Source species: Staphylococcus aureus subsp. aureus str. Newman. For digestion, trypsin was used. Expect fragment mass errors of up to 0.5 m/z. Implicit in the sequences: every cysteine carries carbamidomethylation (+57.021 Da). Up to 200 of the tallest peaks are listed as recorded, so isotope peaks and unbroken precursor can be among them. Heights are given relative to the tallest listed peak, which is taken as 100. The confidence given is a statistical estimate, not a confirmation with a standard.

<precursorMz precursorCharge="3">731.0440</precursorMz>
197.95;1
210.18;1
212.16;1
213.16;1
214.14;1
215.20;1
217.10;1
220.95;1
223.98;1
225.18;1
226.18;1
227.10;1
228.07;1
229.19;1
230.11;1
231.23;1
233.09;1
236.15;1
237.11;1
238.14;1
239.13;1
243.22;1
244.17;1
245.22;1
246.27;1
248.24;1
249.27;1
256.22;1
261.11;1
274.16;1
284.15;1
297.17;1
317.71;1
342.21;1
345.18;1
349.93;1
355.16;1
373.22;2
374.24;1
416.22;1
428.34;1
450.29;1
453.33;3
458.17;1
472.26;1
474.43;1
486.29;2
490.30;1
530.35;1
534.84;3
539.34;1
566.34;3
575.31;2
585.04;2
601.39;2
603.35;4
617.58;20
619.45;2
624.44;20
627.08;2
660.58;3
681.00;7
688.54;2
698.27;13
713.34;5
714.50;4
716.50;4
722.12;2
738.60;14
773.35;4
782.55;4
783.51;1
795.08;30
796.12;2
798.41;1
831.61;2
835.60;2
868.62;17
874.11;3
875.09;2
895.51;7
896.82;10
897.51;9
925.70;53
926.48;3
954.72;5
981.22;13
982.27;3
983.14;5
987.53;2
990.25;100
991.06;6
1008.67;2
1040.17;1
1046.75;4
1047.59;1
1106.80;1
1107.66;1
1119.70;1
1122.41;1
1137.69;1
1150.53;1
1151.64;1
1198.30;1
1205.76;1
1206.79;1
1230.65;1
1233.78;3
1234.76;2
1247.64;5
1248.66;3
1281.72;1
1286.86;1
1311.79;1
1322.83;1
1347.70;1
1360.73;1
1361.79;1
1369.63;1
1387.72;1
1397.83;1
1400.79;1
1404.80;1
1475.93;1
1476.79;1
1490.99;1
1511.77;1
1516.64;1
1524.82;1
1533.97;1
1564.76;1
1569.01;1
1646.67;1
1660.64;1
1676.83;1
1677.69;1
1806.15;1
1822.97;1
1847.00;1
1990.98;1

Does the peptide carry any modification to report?
Negative.

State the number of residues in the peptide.
The peptide is 20 residues long.

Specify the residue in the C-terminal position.
Arginine (R).

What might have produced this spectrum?
VLEGGFIDIPYLTGHEFGAR, probability 99%

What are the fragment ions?
575.31 (a6) | 603.35 (b6) | 617.58 (y17^3) | 624.44 (y11^2) | 660.58 (y18^3) | 681.00 (y12^2) | 698.27 (y19^3 or y6-H2O) | 738.60 (y13^2 or b14^2) | 773.35 (y7) | 795.08 (y14^2) | 831.61 (b8) | 868.62 (y15^2) | 896.82 (y16^2) | 925.70 (y17^2) | 981.22 (y18-H2O^2) | 990.25 (y18^2) | 1046.75 (y19^2) | 1247.64 (y11) | 1248.66 (y11 iso1)

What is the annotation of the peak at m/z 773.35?
The peak at m/z 773.35 belongs to y7, i.e. the last 7 residues (GHEFGAR), charge 1+.

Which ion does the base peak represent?
Assignment for m/z 990.25: y18^2, i.e. the last 18 residues (EGGFIDIPYLTGHEFGAR), charge 2+.

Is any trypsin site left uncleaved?
Missed sites: 0.